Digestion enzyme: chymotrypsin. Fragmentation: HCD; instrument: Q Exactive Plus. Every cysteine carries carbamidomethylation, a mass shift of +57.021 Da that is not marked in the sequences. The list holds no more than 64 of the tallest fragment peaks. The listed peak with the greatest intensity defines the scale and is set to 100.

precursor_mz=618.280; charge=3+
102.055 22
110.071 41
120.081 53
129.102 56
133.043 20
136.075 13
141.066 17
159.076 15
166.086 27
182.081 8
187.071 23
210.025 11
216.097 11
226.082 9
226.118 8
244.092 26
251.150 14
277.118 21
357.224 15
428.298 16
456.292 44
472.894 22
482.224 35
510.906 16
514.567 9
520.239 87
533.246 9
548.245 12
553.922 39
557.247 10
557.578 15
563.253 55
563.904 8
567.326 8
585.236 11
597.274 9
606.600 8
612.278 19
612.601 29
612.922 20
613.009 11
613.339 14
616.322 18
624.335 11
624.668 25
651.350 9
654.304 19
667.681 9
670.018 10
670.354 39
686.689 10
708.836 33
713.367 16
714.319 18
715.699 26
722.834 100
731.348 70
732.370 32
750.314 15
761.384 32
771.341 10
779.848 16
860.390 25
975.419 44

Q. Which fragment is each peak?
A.
y1 166.086
y6 750.314
b3 357.224
b4 456.292
b5 616.322
b6 731.348
b7 860.390
b8 975.419
b11++ 654.304
b12++ 722.834
b13++ 779.848
y2-H2O 277.118
y5-H2O 585.236
b6-NH3 714.319
b13-NH3++ 771.341
a4 428.298
precursor-H2O+++ 612.278
precursor-NH3+++ 612.601
EDKF internal 520.239
immonium E 102.055
immonium H 110.071
immonium F 120.081
immonium C(cam) 133.043

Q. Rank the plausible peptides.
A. RISVCDEDKFGHNEF
How sure: 99%
Other possibilities: nothing close

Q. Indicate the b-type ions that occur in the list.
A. b3, b4, b5, b6, b7, b8, b11, b12 and b13.